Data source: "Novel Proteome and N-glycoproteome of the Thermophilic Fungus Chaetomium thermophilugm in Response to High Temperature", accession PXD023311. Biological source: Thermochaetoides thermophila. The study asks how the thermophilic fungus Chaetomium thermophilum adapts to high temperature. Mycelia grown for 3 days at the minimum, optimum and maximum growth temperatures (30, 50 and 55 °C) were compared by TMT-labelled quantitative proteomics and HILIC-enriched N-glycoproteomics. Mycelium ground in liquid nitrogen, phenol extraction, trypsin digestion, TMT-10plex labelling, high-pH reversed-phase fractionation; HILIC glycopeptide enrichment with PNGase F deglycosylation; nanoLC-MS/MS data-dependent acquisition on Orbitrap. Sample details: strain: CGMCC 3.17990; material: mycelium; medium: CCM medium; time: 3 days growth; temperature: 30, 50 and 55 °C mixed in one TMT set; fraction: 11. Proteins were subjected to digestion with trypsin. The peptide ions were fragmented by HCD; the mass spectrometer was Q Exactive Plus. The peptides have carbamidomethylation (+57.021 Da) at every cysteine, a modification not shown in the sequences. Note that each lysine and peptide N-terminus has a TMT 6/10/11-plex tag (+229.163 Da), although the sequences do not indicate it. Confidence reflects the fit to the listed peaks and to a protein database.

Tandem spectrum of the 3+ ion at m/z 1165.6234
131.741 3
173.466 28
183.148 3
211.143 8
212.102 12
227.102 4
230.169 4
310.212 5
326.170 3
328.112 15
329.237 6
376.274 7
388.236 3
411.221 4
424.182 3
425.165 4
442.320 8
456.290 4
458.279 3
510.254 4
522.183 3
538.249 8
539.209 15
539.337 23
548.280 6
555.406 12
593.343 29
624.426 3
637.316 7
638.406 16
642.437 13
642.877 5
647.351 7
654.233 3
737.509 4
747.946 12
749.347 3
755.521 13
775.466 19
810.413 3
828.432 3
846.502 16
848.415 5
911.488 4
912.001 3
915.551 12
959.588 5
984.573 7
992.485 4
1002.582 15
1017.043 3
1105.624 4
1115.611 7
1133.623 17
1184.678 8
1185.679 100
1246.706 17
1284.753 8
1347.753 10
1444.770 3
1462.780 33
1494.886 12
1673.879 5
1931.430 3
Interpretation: VLLSICSMLTDPNPDDPLVPEIAHVYK
Certainty: 99%
Other possibilities: none found
Mods: only the fixed ones; Calculated monoisotopic mass: 3493.8606 Da; Share of listed intensity explained: 87%; Bond coverage: 21 of 26; Protein: Ubiquitin-conjugating enzyme E2-16 kDa (CTHT_0016670, G0S2B7); Location: 102-128; Measured neutral mass: 3493.848 Da
Assigned peaks: 376.274 -> y1 +K; 539.337 -> y2 +Y; 638.406 -> y3 +V; 775.466 -> y4 +H; 388.236 -> y4++; 846.502 -> y5 +A; 959.588 -> y6 +I; 1185.679 -> y8 +PE; 593.343 -> y8++; 1284.753 -> y9 +V; 642.877 -> y9++; 1494.886 -> y11 +PL; 747.946 -> y11++; 1017.043 -> y16++; 329.237 -> b1 +V; 442.320 -> b2 +L; 555.406 -> b3 +L; 642.437 -> b4 +S; 755.521 -> b5 +I; 915.551 -> b6 +C; 1002.582 -> b7 +S; 1133.623 -> b8 +M; 1246.706 -> b9 +L; 1347.753 -> b10 +T; 1462.780 -> b11 +D; 1673.879 -> b13 +PN; 624.426 -> b4-H2O; 737.509 -> b5-H2O; 984.573 -> b7-H2O; 1115.611 -> b8-H2O; 1444.770 -> b11-H2O; 1105.624 -> a8; 183.148 -> PL-CO internal; 211.143 -> PL internal; 212.102 -> PN internal; 227.102 -> PE internal; 310.212 -> PLV internal; 326.170 -> DPL internal; 328.112 -> PDD internal; 411.221 -> PEIA internal; 424.182 -> DPNP internal; 425.165 -> PDDP internal; 538.249 -> PDDPL internal; 539.209 -> PNPDD internal; 548.280 -> PEIAH internal; 637.316 -> PDDPLV internal; 647.351 -> PEIAHV internal; 230.169 -> whole tag